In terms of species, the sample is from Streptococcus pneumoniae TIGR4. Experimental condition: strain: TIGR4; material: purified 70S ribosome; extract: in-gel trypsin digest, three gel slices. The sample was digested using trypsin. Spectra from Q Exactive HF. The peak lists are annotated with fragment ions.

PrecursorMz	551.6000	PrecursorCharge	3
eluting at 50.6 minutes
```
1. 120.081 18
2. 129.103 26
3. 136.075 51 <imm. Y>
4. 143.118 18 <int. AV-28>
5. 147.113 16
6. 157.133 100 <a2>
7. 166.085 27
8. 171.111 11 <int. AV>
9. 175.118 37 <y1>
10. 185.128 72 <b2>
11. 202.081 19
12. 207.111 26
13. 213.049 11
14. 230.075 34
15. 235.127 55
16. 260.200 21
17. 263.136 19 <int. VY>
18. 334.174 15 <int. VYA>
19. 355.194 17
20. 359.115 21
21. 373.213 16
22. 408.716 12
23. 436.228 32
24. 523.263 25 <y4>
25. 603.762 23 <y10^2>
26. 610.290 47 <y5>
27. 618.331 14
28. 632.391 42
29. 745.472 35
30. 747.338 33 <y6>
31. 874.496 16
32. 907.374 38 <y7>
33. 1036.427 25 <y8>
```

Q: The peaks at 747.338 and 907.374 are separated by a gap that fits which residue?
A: The residue mass of cysteine (C) with carbamidomethylation is 160.031, which matches the gap of 160.036.

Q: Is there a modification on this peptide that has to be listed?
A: Yes, the peptide has carbamidomethylation on C8.

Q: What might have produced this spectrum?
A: ALVYAVEC[Carbamidomethyl]HSGQYR, probability 99%

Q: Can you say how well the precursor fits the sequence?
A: The m/z calculates to 551.5998, so the error is +0.3 ppm.

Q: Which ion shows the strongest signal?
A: The signal at m/z 157.133 corresponds to a2, namely the first 2 residues (AL), charge 1+, minus CO.

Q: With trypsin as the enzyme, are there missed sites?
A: None were missed.